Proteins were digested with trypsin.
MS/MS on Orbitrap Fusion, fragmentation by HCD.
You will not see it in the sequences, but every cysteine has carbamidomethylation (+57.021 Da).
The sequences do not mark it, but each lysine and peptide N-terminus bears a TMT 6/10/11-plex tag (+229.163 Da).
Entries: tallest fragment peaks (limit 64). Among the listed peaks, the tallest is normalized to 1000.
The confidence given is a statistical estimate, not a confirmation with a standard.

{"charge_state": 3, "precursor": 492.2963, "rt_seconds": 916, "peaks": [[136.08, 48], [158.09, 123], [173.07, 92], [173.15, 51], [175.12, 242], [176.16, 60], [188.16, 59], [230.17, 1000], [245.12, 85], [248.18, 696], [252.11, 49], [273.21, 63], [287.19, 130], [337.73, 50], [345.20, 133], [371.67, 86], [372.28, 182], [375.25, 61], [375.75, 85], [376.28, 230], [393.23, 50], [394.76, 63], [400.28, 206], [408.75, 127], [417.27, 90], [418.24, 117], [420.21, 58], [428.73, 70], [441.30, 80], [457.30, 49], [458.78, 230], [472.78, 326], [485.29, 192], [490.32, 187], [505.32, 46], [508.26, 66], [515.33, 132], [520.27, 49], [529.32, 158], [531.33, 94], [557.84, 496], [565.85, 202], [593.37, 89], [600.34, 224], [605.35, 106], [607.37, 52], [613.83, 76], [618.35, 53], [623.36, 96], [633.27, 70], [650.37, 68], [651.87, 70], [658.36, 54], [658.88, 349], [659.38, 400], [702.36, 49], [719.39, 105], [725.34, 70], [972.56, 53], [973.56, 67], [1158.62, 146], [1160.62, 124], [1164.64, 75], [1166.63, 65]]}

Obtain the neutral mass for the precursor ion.
From (m/z − 1.00728) × 3 we get 1473.867 Da.

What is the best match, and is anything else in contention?
DKNQLGVSR
Reliability: secure

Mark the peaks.
ion	m/z
y1-NH3	158.09
y1	175.12
intact tag	230.17
y2-NH3	245.12
b1	345.20
b3(2+)	408.75
y4	418.24
b4(2+)	472.78
b5(2+)	529.32
y5	531.33
b6(2+)	557.84
y8(2+)	565.85
b7(2+)	607.37
y6	659.38

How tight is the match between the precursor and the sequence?
From the calculated m/z, 492.2963, an error of +0.1 ppm follows.